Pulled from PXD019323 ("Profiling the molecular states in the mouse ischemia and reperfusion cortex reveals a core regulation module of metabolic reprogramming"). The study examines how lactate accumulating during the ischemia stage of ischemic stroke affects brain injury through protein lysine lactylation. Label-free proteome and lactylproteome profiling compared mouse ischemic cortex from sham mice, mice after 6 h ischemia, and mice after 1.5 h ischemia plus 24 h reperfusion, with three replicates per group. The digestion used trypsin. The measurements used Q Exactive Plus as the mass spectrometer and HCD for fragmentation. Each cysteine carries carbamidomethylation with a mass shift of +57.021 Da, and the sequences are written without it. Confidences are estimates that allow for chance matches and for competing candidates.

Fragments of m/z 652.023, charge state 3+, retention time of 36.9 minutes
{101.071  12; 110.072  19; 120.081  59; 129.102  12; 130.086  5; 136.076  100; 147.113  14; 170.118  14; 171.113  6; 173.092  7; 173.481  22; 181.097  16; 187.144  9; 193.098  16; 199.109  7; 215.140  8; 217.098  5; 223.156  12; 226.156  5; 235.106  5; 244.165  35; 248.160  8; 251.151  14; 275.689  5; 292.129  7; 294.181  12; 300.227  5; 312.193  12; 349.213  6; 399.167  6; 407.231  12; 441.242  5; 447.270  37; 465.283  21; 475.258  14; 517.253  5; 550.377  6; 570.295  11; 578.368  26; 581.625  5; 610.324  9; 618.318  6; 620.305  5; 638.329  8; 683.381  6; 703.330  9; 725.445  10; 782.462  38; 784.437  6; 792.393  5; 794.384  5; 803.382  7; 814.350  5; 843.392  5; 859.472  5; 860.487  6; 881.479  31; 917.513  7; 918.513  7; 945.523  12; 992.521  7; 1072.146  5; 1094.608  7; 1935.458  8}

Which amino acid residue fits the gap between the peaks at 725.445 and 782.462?
gap=57.017; residue=glycine (G); residue mass=57.021

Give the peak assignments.
147.113	y1 +K
244.165	y2 +P
407.231	y3 +Y
570.295	y4 +Y
683.381	y5 +I
784.437	y6 +T
881.479	y7 +P
441.242	y7^2
251.151	b2 +HL
465.283	b3 +K[hydroxyisobutyryl]
578.368	b4 +L
725.445	b5 +F
782.462	b6 +G
945.523	b7 +Y
129.102	y1-H2O
130.086	y1-NH3
226.156	y2-H2O
992.521	y8-NH3
447.270	b3-H2O
223.156	a2
171.113	internal PT-CO
181.097	internal PT-H2O
187.144	internal TI-CO
199.109	internal PT
215.140	internal TI
292.129	internal YQ
294.181	internal PTI-H2O
312.193	internal PTI
475.258	internal PTIY
101.071	imm(Q)
110.072	imm(H)
120.081	imm(F)
136.076	imm(Y)

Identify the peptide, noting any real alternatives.
#1 HLK[hydroxyisobutyryl]LFGYQPTIYYPK: 90%

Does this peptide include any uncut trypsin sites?
Count: 0.